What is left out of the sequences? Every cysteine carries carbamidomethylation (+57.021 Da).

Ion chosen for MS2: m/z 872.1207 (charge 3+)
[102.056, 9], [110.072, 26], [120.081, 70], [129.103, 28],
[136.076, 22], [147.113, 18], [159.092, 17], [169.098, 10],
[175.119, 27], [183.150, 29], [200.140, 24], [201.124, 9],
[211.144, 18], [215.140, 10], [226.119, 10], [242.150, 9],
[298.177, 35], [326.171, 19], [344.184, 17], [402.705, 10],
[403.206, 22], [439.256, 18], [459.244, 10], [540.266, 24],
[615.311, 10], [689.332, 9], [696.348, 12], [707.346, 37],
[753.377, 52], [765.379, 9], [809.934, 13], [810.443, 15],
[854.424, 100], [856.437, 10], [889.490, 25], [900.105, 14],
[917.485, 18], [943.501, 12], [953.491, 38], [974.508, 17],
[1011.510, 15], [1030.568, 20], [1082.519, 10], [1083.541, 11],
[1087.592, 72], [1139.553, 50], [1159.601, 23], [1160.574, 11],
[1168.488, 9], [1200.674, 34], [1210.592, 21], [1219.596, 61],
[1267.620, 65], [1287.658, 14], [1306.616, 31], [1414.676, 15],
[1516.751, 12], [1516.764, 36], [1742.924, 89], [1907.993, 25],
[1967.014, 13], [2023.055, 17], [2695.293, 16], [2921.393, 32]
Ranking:
#1 APLSHSNPILGLFGAGEVTGGVHGGNR (confidence 99%)
PTMs: none
Formula: C114H180N36O35
Calculated mass: 2613.3412 Da
Intensity explained: 63%
Cleavages seen: 18 of 26
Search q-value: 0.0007
Assigned peaks: imm(E) (102.056); imm(H) (110.072); imm(F) (120.081); b2 (169.098); y1 (175.119); int PL-28 (183.150); int LS (201.124); int PL (211.144); int PLS (298.177); b8(2+) (402.705); y4 (403.206); b9(2+) (459.244); y5 (540.266); b7-18 (689.332); y7 (696.348); b7 (707.346); y8 (753.377); y9 (854.424); a9 (889.490); b9 (917.485); y10 (953.491); b10 (1030.568); y11 (1082.519); b11 (1087.592); y12 (1139.553); b12 (1200.674); y13 (1210.592); y14 (1267.620); y15 (1414.676); b18-18 (1742.924); y20 (1907.993)

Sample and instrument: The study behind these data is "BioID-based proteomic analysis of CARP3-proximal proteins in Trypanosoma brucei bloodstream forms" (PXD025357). The sample derives from Trypanosoma brucei. Experimental condition: material: cells; time: bloodstream form. Cleaved with trypsin. Measurements were performed with Q Exactive as the instrument. Fragment m/z values are singly charged equivalents where a charge could be assigned, and as recorded otherwise.